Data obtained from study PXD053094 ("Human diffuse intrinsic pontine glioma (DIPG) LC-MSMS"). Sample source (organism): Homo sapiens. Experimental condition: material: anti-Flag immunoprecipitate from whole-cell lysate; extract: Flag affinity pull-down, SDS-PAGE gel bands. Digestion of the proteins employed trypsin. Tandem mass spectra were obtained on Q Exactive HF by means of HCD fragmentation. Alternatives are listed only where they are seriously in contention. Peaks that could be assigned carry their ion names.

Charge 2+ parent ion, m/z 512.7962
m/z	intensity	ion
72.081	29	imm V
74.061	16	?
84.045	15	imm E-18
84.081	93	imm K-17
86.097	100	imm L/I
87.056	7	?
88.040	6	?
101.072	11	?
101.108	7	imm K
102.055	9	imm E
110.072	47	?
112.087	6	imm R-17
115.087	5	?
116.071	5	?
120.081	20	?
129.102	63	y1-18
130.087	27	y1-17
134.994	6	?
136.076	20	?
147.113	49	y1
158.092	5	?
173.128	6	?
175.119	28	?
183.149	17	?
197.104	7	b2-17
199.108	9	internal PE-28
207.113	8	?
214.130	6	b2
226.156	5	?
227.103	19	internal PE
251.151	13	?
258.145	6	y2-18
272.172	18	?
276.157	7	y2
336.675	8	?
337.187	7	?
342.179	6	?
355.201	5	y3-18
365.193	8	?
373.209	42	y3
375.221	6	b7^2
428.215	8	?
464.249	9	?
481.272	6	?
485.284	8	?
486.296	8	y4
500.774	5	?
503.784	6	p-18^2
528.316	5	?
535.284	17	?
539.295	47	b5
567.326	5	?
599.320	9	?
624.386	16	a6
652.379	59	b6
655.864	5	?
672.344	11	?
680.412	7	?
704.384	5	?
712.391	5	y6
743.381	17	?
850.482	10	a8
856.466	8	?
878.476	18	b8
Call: GRVPELPEK
Match confidence: 0.99
Chemical formula: C45H77N13O14; Calculated monoisotopic mass: 1023.5713 Da; Error: +6.4 ppm; Explained intensity: 63%; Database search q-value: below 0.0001; Source protein: Zinc finger CCCH domain-containing protein 13 (ZC3H13, Q5T200); Taxon: Homo sapiens; Order taken from the database: G1-R2, P4-E5